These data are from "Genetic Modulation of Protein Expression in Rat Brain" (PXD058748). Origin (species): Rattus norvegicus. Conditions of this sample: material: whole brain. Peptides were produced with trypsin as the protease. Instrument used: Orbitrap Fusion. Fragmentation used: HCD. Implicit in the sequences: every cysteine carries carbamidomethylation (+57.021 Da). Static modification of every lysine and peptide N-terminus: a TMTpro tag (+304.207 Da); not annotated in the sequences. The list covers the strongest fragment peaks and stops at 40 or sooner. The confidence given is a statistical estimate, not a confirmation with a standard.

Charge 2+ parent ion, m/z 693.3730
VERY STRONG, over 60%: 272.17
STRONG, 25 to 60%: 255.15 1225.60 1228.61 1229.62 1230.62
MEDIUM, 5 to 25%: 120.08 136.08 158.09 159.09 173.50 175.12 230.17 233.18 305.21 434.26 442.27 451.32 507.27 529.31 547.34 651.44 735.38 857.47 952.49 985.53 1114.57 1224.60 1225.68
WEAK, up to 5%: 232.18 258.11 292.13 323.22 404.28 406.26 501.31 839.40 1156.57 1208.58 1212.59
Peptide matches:
1) EIFYQEPR, 99%
Modified residues: only the fixed ones; Formula: C58[13C]7H97N13[15N]2O18; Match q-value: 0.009; Organism: Rattus norvegicus; Residues the ladder does not order: F3-Y4
Peak assignments:
- 120.08: imm(F)
- 136.08: imm(Y)
- 158.09: y1-NH3
- 175.12: y1
- 255.15: y2-NH3
- 258.11: int. QE
- 272.17: y2
- 292.13: int. YQ
- 305.21: whole tag
- 406.26: a1
- 434.26: b1
- 547.34: b2
- 839.40: y6
- 857.47: b4
- 952.49: y7
- 985.53: b5
- 1114.57: b6